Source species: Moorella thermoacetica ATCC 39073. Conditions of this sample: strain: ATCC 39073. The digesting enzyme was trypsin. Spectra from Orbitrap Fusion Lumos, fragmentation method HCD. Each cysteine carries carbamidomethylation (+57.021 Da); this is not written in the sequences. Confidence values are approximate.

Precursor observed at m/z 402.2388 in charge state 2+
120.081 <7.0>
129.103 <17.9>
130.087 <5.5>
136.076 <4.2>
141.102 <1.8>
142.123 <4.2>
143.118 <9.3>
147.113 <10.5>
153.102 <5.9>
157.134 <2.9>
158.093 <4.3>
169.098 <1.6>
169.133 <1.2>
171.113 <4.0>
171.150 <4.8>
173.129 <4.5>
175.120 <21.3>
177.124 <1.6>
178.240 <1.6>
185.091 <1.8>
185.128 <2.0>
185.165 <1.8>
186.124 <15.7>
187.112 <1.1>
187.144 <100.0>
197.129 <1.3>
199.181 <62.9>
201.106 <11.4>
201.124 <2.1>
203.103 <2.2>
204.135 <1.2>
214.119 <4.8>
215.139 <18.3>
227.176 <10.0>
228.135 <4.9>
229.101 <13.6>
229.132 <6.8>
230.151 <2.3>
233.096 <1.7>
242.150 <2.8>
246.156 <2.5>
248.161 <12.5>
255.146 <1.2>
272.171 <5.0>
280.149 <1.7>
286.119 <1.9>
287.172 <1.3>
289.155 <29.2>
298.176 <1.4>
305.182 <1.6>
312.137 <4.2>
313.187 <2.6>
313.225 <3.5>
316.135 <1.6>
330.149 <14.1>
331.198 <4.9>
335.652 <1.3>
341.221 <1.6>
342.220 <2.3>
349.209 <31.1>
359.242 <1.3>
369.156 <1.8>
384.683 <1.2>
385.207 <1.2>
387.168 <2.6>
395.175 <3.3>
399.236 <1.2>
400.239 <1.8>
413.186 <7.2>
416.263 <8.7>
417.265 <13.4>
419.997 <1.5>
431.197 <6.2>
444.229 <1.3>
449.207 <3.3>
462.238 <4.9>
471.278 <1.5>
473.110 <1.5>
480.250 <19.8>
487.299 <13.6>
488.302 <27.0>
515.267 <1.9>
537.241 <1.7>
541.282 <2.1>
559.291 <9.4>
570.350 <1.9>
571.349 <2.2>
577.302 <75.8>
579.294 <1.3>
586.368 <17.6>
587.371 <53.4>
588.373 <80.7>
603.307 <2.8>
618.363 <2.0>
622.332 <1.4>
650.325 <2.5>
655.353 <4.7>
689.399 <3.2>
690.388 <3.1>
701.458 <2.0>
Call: LLPMTTK
ID confidence: 99%
Molecular formula: C36H66N8O10S
Calculated monoisotopic mass: 802.4623 Da
Matched intensity: 36%
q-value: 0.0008
Order not shown by the fragments: none
Interpreted peaks: 147.113 y1; 248.161 y2; 349.209 y3; 480.250 y4; 577.302 y5; 289.155 y5++; 690.388 y6; 227.176 b2; 129.103 y1-H2O; 130.087 y1-NH3; 230.151 y2-H2O; 331.198 y3-H2O; 462.238 y4-H2O; 559.291 y5-H2O; 280.149 y5-H2O++; 199.181 a2; 312.137 PMT-H2O internal; 330.149 PMT internal; 431.197 PMTT internal
Probable co-eluting peptide: TIVAGIAR (2+), giving 175.120 y1; 215.139 b2; 246.156 y2; 359.242 y3; 416.263 y4; 487.299 y5; 586.368 y6